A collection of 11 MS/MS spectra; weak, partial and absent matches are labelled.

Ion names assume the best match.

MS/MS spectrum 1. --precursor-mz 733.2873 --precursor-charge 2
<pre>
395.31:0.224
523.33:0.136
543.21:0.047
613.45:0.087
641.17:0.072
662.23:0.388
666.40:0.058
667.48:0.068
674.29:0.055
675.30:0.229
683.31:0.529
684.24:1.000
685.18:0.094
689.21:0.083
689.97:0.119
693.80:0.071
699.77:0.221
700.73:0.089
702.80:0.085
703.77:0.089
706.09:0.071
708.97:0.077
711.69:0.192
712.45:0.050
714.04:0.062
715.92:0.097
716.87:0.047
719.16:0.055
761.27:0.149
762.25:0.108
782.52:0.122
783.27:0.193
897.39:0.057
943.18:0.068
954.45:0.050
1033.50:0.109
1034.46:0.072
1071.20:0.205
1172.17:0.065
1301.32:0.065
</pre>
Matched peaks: y3 +TM(+15.99)K = 395.31 | y4 +K = 523.33 | y6 +TS = 711.69 | y11++ = 689.97 | b8 = 943.18 | b9 +K = 1071.20 | y11-H3PO4++ = 641.17 | b11-H2O = 1301.32 | prec-H3PO4++ = 684.24
Candidate: SS(+79.97)SVFS(+79.97)TSKTM(+15.99)K (doubtful, 25%) or SSS(+79.97)VFS(+79.97)TSKTM(+15.99)K (doubtful, 20%) or S(+79.97)SSVFS(+79.97)TSKTM(+15.99)K (doubtful, 10%) or SS(+79.97)S(+79.97)VFSTSKTM(+15.99)K (doubtful, 10%) or anything else (doubtful, 35%)

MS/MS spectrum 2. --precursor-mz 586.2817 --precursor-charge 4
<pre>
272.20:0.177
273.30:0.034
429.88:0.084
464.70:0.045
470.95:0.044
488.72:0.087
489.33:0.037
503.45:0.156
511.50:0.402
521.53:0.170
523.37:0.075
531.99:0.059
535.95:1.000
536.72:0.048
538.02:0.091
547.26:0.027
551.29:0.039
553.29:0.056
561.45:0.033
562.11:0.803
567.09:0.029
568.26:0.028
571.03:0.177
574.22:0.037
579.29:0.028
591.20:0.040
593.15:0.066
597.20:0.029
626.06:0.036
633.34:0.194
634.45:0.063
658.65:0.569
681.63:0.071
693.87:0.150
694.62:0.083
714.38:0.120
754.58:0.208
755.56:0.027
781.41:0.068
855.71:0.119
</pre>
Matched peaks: y2 +PR = 272.20 | y5 +PPS(+79.97) = 633.34 | y7++ +PK = 429.88 | y13+++ = 521.53 | y18+++ = 714.38 | b15++ = 855.71 | b13-H3PO4++ = 693.87 | b15-H3PO4+++ = 538.02 | b18-H3PO4+++ = 658.65 | prec-H3PO4++++ = 562.11 | y5 iso1 = 634.45
Candidate: SDPPRLDAPRPTT(+79.97)PKPPS(+79.97)PR (tentative, 55%) or S(+79.97)DPPRLDAPRPTTPKPPS(+79.97)PR (doubtful, 35%) or SDPPRLDAPRPT(+79.97)TPKPPS(+79.97)PR (doubtful, 10%)

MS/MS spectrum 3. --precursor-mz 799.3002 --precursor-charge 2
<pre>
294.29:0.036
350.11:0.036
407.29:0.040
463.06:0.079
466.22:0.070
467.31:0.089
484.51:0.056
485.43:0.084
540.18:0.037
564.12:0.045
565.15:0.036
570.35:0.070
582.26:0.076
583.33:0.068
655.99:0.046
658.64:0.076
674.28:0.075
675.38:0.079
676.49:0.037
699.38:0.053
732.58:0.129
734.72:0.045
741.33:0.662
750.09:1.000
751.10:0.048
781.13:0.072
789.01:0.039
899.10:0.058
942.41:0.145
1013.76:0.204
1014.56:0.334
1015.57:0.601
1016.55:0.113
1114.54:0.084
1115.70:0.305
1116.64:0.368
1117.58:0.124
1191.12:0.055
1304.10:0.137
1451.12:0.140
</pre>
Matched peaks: y3 +LFK = 407.29 | y4 +Y = 570.35 | y5 +E = 699.38 | y8 +GGE = 942.41 | y12++ = 734.72 | b5 = 655.99 | b8 +GGE = 899.10 | b10 +EY = 1191.12 | b11 +L = 1304.10 | b12 +F = 1451.12 | prec-H3PO4++ = 750.09
Candidate: (+42.01)-SS(+79.97)DDEGGEEYLFK (leaning, 70%) or (+42.01)-S(+79.97)SDDEGGEEYLFK (doubtful, 30%)

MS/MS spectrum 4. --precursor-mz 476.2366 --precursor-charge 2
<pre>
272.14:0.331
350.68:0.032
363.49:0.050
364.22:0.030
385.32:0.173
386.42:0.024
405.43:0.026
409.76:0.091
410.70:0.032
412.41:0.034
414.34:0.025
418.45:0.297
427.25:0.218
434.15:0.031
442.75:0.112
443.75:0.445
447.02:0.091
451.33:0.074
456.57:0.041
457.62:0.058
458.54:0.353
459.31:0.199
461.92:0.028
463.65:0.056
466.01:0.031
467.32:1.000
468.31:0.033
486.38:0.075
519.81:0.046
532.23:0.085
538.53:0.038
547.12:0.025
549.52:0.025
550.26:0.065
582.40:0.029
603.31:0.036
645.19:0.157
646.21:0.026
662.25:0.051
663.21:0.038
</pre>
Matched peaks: y2 +PR = 272.14 | y3 +L = 385.32 | y4 +T = 486.38 | b5-NH3 = 550.26 | b6-H2O = 662.25 | prec-H3PO4++ = 427.25 | prec-H2O++ = 467.32 | y3 iso1 = 386.42
Candidate: QGS(+79.97)LTLPR (confident, 98%)

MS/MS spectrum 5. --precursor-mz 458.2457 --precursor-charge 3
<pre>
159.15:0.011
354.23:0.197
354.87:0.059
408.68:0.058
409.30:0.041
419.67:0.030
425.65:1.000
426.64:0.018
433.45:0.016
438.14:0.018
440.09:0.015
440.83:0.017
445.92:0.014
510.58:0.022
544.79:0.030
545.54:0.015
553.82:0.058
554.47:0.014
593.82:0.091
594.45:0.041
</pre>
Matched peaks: y10++ = 510.58 | y11++ +S(+79.97) = 593.82 | b3 +SVS(+79.97) = 354.23 | y11-H3PO4++ = 544.79 | prec-H3PO4+++ = 425.65
Candidate: SVS(+79.97)GSLVKPPPPK (leaning, 65%) or SVSGS(+79.97)LVKPPPPK (doubtful, 15%) or S(+79.97)VSGSLVKPPPPK (doubtful, 10%)

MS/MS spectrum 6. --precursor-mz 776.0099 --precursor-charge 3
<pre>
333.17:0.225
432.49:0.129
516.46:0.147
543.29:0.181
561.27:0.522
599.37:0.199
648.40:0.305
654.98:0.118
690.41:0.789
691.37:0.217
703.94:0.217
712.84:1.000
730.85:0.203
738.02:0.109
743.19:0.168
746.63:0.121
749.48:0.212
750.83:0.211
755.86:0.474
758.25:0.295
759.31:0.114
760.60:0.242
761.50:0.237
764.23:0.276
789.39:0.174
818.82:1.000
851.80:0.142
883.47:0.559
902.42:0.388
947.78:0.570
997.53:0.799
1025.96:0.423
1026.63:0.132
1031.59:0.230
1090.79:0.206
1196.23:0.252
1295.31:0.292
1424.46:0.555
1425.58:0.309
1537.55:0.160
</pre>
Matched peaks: y3 +GEK = 333.17 | y5 +EV = 561.27 | y6 +E = 690.41 | y7 +V = 789.39 | y8 +I = 902.42 | y9 +E = 1031.59 | y9++ = 516.46 | b11 = 1196.23 | b12 +V = 1295.31 | b12++ = 648.40 | b13 +E = 1424.46 | b13++ = 712.84 | b14 +I = 1537.55 | b15++ +V = 818.82 | b16++ +E = 883.47 | b17++ +E = 947.78 | b18++ +V = 997.53 | b19++ +G = 1025.96 | b20++ +E = 1090.79 | y5-H2O = 543.29 | b13-H2O++ = 703.94 | b14-H2O++ = 760.60 | y6 iso1 = 691.37 | b13 iso1 = 1425.58
Candidate: WAAGNSS(+79.97)PTDEVEIVEEVGEK (tentative, 60%) or WAAGNS(+79.97)SPTDEVEIVEEVGEK (doubtful, 25%) or anything else (doubtful, 15%)

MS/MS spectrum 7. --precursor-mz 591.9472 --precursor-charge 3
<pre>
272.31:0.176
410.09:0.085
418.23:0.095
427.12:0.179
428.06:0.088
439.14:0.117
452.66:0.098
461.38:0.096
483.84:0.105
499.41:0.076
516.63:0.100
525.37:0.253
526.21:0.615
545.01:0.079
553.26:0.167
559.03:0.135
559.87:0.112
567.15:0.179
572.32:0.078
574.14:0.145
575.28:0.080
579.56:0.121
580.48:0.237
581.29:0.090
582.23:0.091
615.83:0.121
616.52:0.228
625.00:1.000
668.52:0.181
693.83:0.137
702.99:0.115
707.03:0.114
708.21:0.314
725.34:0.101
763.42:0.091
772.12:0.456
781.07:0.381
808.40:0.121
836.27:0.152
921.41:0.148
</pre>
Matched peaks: y2 +PR = 272.31 | y3 +S(+79.97) = 439.14 | y4 +S = 526.21 | y6 +QA = 725.34 | y7++ +Q = 427.12 | y8++ +L = 483.84 | y13++ = 781.07 | b7 = 808.40 | b8 +L = 921.41 | b8++ = 461.38 | b9++ +Q = 525.37 | b11++ +QA = 625.00 | b12++ +S = 668.52 | y5-H3PO4 = 499.41 | y7-H2O++ = 418.23 | b10-H2O++ = 580.48 | b11-H2O++ = 615.83 | b13-H3PO4++ = 702.99
Candidate: NVEQHSLLQQASS(+79.97)PR (confident, 98%)

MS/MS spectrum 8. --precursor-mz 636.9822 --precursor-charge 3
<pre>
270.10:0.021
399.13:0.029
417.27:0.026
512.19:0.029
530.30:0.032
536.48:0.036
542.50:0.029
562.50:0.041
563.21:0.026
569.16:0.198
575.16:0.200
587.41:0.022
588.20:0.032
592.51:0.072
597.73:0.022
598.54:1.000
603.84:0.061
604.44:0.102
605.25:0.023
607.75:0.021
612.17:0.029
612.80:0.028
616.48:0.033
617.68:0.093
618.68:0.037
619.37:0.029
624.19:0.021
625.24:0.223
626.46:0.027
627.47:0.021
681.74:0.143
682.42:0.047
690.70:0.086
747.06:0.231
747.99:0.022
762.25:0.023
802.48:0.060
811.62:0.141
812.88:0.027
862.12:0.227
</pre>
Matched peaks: y10++ = 562.50 | y12++ +QQ = 690.70 | y13++ +I = 747.06 | y14++ +E = 811.62 | y15++ +T = 862.12 | y15+++ = 575.16 | y16+++ +A = 598.54 | b4 = 417.27 | b5 +I = 530.30 | b11++ = 603.84 | y15-H2O+++ = 569.16 | b3-H2O = 270.10 | b4-H2O = 399.13 | b5-H2O = 512.19 | y11-H2O++ or y11-NH3++ = 617.68 | y12-H2O++ or y12-NH3++ = 681.74
Candidate: DATEIQQPAAT(+79.97)DISIKK (tentative, 55%) or DATEIQQPAATDIS(+79.97)IKK (doubtful, 35%)

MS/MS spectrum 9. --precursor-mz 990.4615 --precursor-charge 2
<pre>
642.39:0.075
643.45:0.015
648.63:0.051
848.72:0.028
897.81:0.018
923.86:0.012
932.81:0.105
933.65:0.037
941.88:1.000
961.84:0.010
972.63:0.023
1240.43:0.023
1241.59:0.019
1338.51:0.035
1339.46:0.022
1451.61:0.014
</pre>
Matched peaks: y6 = 642.39 | b12 = 1338.51 | b13 +L = 1451.61 | y12-H3PO4++ = 648.63 | y16-H3PO4++ = 848.72 | b12-H3PO4 = 1240.43 | prec-H3PO4++ = 941.88 | y6 iso1 = 643.45 | b12-H3PO4 iso1 = 1241.59 | b12 iso1 = 1339.46
Candidate: GEATLDRS(+79.97)QGQDLGPVTR (leaning, 80%) or GEAT(+79.97)LDRSQGQDLGPVTR (doubtful, 10%)

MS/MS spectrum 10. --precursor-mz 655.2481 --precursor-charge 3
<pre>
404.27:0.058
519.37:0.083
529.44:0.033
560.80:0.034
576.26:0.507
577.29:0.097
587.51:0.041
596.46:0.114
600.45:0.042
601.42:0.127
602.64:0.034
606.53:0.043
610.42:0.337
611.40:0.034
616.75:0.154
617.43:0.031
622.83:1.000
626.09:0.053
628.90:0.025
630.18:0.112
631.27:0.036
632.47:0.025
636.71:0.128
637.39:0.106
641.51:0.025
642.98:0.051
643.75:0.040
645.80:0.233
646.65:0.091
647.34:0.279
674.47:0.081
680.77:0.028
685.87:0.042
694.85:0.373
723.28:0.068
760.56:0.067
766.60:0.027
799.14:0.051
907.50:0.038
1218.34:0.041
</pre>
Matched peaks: y3 +NDR = 404.27 | y4 +D = 519.37 | y5 +G = 576.26 | y6 +A = 647.34 | b7 = 907.50 | b10 +S(+79.97)SG = 1218.34 | b12++ +VA = 694.85 | b13++ +G = 723.28 | b10-H3PO4++ = 560.80 | b12-H3PO4++ = 645.80 | b12-H2O++ = 685.87 | b13-H3PO4++ = 674.47 | prec-H3PO4+++ = 622.83 | y5 iso1 = 577.29
Candidate: DREDEDFS(+79.97)SGVAGDNDR (tentative, 60%) or DREDEDFSS(+79.97)GVAGDNDR (doubtful, 35%)

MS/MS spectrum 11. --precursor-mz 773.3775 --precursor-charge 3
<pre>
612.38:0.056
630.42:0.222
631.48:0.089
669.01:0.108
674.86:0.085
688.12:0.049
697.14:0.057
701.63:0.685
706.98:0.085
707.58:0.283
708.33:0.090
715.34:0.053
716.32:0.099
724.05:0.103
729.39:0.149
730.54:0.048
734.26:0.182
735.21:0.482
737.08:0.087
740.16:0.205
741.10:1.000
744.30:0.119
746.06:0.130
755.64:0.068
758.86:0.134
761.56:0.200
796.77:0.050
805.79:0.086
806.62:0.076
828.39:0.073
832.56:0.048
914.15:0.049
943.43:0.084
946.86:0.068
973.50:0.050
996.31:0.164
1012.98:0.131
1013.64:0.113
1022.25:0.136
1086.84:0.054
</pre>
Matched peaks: y5 = 630.42 | y6 +V = 729.39 | y7 +V = 828.39 | y8 +D = 943.43 | y17++ = 996.31 | b6 = 708.33 | b13++ = 746.06 | b18++ = 1022.25 | b19++ +E = 1086.84 | y5-H2O = 612.38 | y18-H2O+++ = 701.63 | b13-H3PO4++ = 697.14 | b13-H2O++ = 737.08 | b18-H3PO4++ = 973.50 | prec-H3PO4+++ = 741.10 | y5 iso1 = 631.48 | y6 iso1 = 730.54
Candidate: TPEVNS(+79.97)PAKEEIDVVPKEEK (leaning, 80%) or T(+79.97)PEVNSPAKEEIDVVPKEEK (doubtful, 20%)

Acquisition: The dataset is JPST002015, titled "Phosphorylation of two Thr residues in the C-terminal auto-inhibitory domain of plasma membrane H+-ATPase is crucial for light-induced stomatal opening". organism=Arabidopsis thaliana. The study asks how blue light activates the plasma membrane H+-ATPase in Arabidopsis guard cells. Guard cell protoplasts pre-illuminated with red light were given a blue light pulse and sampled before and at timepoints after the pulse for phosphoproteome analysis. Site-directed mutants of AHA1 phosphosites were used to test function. Cleavage enzyme: trypsin. Tandem mass spectra were obtained on LTQ Orbitrap. Fragment masses are of low resolution, good to about 0.5 m/z.